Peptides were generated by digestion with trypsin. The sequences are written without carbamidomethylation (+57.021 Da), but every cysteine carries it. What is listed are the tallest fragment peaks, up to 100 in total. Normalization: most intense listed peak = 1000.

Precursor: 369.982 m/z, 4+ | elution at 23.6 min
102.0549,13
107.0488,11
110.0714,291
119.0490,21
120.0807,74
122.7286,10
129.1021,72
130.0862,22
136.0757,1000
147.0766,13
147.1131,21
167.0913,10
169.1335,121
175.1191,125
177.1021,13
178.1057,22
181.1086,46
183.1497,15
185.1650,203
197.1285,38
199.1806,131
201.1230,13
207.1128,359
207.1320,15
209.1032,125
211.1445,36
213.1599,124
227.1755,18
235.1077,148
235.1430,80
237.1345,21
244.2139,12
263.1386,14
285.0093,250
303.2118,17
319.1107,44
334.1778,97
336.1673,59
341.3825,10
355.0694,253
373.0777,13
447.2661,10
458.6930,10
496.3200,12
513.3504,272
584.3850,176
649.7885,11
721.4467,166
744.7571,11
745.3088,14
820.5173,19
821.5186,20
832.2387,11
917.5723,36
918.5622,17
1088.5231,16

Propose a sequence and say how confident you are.
AYVLLPVHAPLKR - confident

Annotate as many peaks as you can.
136.0757 → Imm-Y
207.1128 → a2
110.0714 → Imm-H
513.3504 → y4
185.1650 → VL-CO internal
584.3850 → y5
721.4467 → y6
235.1077 → b2
199.1806 → LL-CO internal
209.1032 → HA internal
175.1191 → y1
213.1599 → VL internal
169.1335 → PV-CO internal
334.1778 → b3
235.1430 → YV-CO internal
181.1086 → HA-CO internal
197.1285 → PV internal
917.5723 → y8
211.1445 → LP internal
237.1345 → VH internal
820.5173 → y7
227.1755 → LL internal
303.2118 → y2
183.1497 → LP-CO internal
263.1386 → YV internal
496.3200 → y4-NH3
447.2661 → b4

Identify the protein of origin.
Outer membrane protein HofB (hofB, A0A7G1HPT2, Helicobacter pylori), residues 301 to 313.